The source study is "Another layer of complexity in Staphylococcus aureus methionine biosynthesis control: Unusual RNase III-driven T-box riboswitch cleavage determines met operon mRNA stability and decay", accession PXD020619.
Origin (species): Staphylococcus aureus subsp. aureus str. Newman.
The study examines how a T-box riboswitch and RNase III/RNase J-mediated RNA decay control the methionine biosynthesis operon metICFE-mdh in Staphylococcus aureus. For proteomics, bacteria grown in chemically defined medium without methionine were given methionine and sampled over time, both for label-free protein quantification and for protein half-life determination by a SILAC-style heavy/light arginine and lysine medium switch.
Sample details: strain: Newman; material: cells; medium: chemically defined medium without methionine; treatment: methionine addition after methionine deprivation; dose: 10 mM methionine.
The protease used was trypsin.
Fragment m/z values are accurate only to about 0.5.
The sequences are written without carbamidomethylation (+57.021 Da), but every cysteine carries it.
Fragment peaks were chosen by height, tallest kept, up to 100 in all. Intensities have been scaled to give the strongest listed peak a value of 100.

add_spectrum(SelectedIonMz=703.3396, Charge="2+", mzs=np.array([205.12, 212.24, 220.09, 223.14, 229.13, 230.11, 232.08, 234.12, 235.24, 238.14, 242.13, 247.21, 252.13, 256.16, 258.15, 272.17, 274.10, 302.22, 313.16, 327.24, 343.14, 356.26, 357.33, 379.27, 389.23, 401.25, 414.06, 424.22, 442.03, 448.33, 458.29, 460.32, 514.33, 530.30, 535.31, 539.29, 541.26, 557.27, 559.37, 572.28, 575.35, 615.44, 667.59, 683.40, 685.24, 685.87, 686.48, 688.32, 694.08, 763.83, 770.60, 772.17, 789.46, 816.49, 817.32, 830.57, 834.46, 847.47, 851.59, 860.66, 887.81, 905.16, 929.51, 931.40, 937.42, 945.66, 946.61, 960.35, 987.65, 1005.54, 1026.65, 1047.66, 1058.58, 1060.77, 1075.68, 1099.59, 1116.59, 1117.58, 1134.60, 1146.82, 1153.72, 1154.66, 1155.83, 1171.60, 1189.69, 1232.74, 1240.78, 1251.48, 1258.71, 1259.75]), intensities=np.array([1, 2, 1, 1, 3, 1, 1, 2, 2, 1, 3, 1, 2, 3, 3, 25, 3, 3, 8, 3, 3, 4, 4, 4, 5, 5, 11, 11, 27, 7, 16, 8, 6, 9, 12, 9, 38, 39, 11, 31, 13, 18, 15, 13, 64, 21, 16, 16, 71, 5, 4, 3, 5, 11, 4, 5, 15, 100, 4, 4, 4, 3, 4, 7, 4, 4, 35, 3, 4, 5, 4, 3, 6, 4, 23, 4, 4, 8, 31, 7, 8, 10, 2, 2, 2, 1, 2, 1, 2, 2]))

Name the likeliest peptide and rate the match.
TGTAEVFQNGEPR (prob. 99%)

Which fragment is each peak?
272.17 y2 +PR, 401.25 y3 +E, 458.29 y4 +G, 572.28 y5 +N, 847.47 y7 +FQ, 424.22 y7 2+, 946.61 y8 +V, 1075.68 y9 +E, 460.32 b5, 559.37 b6 +V, 834.46 b8 +FQ, 1005.54 b10 +NG, 1134.60 b11 +E, 683.40 y6-NH3, 929.51 y8-NH3, 1058.58 y9-NH3, 615.44 y11-H2O 2+, 242.13 b3-H2O, 313.16 b4-H2O, 541.26 b6-H2O, 688.32 b7-H2O, 816.49 b8-H2O, 931.40 b9-NH3, 987.65 b10-H2O, 1116.59 b11-H2O, 1117.58 b11-NH3, 694.08 precursor-H2O 2+, 817.32 b8-H2O iso1

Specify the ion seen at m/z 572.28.
Ion y5 is the peak at m/z 572.28: the last 5 residues (NGEPR), charge 1+.

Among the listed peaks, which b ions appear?
b5, b6, b8, b10 and b11.

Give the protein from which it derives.
Penicillin-binding protein 3 (pbpC, A0A0H3KGQ6), residues 619 to 631.